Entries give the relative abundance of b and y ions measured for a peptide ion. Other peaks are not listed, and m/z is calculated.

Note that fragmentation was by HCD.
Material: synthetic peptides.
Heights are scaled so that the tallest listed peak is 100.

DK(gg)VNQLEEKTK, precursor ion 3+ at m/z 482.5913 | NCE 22
<147.113, 4> y1
<188.631, 2> y3^2+
<248.160, 5> y2
<253.153, 2> y4^2+
<286.145, 3> b4^2+
<317.674, 4> y5^2+
<350.175, 17> b5^2+
<358.172, 15> b2
<374.216, 9> y6^2+
<376.255, 5> y3
<406.717, 6> b6^2+
<438.245, 8> y7^2+
<457.241, 14> b3
<471.238, 14> b7^2+
<495.267, 30> y8^2+
<505.298, 20> y4
<544.801, 100> y9^2+
<571.283, 8> b4
<634.341, 75> y5
<650.331, 5> b10^2+
<665.870, 6> y10^2+
<699.342, 41> b5
<747.425, 21> y6
<812.426, 5> b6
<875.483, 3> y7
<941.469, 2> b7

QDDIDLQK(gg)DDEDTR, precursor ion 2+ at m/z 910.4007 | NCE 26
<175.119, 14> y1
<244.093, 9> b2
<276.167, 74> y2
<359.120, 32> b3
<391.194, 11> y3
<472.204, 20> b4
<520.236, 22> y4
<587.231, 22> b5
<617.289, 20> y9^2+
<635.263, 28> y5
<674.802, 32> y10^2+
<700.315, 11> b6
<731.344, 14> y11^2+
<750.290, 58> y6
<788.858, 17> y12^2+
<846.371, 17> y13^2+
<992.428, 100> y7
<1120.487, 82> y8
<1233.571, 51> y9
<1348.598, 72> y10
<1461.682, 13> y11

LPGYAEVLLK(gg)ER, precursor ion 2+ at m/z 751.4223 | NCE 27
<175.119, 5> y1
<211.144, 6> b2
<268.166, 6> b3
<304.162, 5> y2
<431.229, 7> b4
<502.266, 5> b5
<546.299, 14> y3
<631.309, 6> b6
<646.354, 3> y10^2+
<659.383, 19> y4
<694.880, 100> y11^2+
<730.377, 13> b7
<772.468, 26> y5
<843.461, 7> b8
<871.536, 17> y6
<956.545, 3> b9
<1000.579, 21> y7
<1071.616, 30> y8
<1198.683, 1> b10
<1234.679, 6> y9
<1291.700, 21> y10
<1388.753, 3> y11

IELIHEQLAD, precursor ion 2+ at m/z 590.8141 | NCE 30
<243.134, 100> b2
<356.218, 21> b3
<368.205, 12> b6^2+
<469.302, 5> b4
<606.361, 36> b5
<712.326, 13> y6
<735.404, 49> b6
<825.410, 8> y7
<863.462, 21> b7
<938.494, 18> y8
<1067.537, 10> y9

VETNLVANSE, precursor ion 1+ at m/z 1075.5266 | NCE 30
<229.118, 25> b2
<235.092, 5> y2
<330.166, 13> b3
<349.135, 8> y3
<420.173, 4> y4
<444.209, 29> b4
<519.241, 8> y5
<557.293, 100> b5
<656.361, 24> b6
<727.398, 10> b7

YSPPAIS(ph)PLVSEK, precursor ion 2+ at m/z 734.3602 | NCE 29
<147.113, 2> y1
<251.103, 2> b2
<276.155, 1> y2
<363.187, 4> y3
<462.256, 1> y4
<609.312, 100> y11^2+
<629.329, 1> b6
<652.828, 2> y12^2+
<672.393, 4> y6
<839.391, 3> y7
<952.475, 1> y8
<1120.565, 7> y10
<1217.618, 2> y11

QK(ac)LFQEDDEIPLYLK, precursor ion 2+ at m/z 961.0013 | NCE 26
<147.113, 7> y1
<299.171, 46> b2
<412.255, 13> b3
<559.324, 9> b4
<633.397, 100> y5
<1105.578, 12> y9
<1234.620, 30> y10
<1288.606, 17> b10
<1362.679, 32> y11
<1509.747, 14> y12
<1622.831, 16> y13

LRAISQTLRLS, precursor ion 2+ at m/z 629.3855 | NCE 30
<106.050, 3> y1
<219.134, 12> y2
<270.192, 24> b2
<341.230, 6> b3
<375.235, 9> y3
<385.730, 3> b7^2+
<454.314, 9> b4
<488.319, 7> y4
<520.322, 100> b9^2+
<541.346, 4> b5
<572.844, 9> y10^2+
<576.864, 50> b10^2+
<589.367, 9> y5
<669.404, 13> b6
<717.425, 8> y6
<770.452, 14> b7
<804.457, 30> y7
<883.536, 14> b8
<917.541, 12> y8
<988.579, 47> y9

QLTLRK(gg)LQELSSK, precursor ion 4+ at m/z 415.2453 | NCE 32
<147.113, 40> y1
<234.145, 37> y2
<242.150, 7> b2
<321.177, 100> y3
<434.261, 32> y4
<563.304, 20> y5
<601.846, 5> y9^2+
<612.383, 18> b5
<658.388, 5> y10^2+
<691.362, 9> y6
<708.912, 10> y11^2+
<854.521, 5> b6

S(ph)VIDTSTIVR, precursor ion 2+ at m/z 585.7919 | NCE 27
<175.119, 10> y1
<267.074, 14> b2
<274.187, 7> y2
<380.158, 9> b3
<387.271, 3> y3
<452.759, 11> y8^2+
<488.319, 9> y4
<575.351, 25> y5
<676.399, 39> y6
<791.426, 100> y7
<904.510, 49> y8
<1003.578, 3> y9